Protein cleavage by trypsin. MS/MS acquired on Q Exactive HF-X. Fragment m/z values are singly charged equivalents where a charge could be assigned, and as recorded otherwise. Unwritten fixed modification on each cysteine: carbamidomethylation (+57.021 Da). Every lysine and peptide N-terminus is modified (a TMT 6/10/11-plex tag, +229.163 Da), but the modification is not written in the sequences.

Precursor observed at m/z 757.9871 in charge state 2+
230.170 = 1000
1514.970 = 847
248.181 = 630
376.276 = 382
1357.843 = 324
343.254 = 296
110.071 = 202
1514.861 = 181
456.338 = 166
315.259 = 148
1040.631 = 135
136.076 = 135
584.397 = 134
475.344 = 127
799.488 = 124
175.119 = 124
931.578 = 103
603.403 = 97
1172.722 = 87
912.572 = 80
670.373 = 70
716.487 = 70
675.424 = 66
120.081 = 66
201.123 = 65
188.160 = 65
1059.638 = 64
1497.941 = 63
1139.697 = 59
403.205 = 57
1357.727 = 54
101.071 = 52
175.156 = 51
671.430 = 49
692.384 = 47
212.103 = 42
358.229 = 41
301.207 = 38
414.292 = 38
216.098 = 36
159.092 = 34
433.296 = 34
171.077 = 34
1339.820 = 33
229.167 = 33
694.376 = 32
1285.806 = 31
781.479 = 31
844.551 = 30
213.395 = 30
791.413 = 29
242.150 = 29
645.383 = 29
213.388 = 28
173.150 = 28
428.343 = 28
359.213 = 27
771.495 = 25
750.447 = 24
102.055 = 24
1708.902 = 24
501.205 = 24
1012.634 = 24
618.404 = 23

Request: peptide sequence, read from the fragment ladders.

The precursor appears at m/z 757.9871 with charge 2+; its neutral mass is 1513.960 Da.

y series, C-terminal end first, starting from the mass of water plus a proton (19.018):
y1 376.276: +357.258 = K(+229.16)
y2 475.344: +99.068 = V
y3 603.403: +128.059 = Q
y4 716.487: +113.084 = L/I
y5 844.551: +128.064 = Q
y6 931.578: +87.027 = S
y7 1059.638: +128.060 = Q
y8 1172.722: +113.084 = L/I
Final y -> MH+: 342.24 = L/I with the terminal +229.16

The b series goes from the N-terminus, and its starting value is a proton (1.007):
b1 343.254: +342.247 = L/I with the terminal +229.16
b2 456.338: +113.084 = L/I
b3 584.397: +128.059 = Q
b4 671.430: +87.033 = S
b5 799.488: +128.058 = Q
b6 912.572: +113.084 = L/I
b7 1040.631: +128.059 = Q
b8 1139.697: +99.066 = V
From: last b ion; to: whole peptide (MH+ - H2O); difference: 357.26 = K(+229.16)

Matched peptide: LLQSQLQVK. Calculated mass: 1513.960 Da. Caveat: nothing in these steps tells L from I.

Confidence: very high, 99%
Identified fragments: 101.071 immonium Q | 230.170 intact tag | 315.259 a_1 | 343.254 b_1 | 376.276 y_1 | 428.343 a_2 | 456.338 b_2 | 475.344 y_2 | 584.397 b_3 | 603.403 y_3 | 671.430 b_4 | 716.487 y_4 | 771.495 a_5 | 781.479 b_5-H2O | 799.488 b_5 | 844.551 y_5 | 912.572 b_6 | 931.578 y_6 | 1012.634 a_7 | 1040.631 b_7 | 1059.638 y_7 | 1139.697 b_8 | 1172.722 y_8 | 1514.970 prec